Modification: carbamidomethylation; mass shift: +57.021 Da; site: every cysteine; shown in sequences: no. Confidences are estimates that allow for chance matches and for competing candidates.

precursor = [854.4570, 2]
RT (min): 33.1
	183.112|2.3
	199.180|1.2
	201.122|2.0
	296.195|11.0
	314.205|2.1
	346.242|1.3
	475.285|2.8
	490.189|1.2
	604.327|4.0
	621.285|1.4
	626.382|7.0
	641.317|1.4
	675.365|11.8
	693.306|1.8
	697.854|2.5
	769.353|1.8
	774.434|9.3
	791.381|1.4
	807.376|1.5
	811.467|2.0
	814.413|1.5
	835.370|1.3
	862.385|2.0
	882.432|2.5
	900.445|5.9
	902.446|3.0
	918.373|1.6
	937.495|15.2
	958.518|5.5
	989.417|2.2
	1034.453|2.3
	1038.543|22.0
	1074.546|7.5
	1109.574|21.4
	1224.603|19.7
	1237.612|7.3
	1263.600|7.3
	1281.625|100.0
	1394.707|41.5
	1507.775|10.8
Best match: VTLLGDATYVAEEAKK
Probability correct: 99%
Modifications: none | Molecular formula: C76H126N18O26 | Bonds covered: 12 of 15 | Precursor neutral mass: 1706.899 Da | Order taken from the database: V1-T2, A14-K16
Peak labels: 183.112 b2-H2O; 201.122 b2; 296.195 b3-H2O; 314.205 b3; 346.242 y3; 475.285 y4; 604.327 y5; 641.317 y12++; 675.365 y6; 697.854 y13++; 774.434 y7; 937.495 y8; 1038.543 y9; 1109.574 y10; 1224.603 y11; 1281.625 y12; 1394.707 y13

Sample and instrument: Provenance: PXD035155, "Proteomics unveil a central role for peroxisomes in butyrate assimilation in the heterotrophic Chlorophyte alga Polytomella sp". The sample was prepared from Polytomella sp. SAG 198.80. Experimental condition: strain: SAG 198.80; material: cells; medium: HAP medium with acetate (1 gC/L); time: exponential growth phase. Proteins were digested with trypsin. Note that the instrument was Q Exactive HF.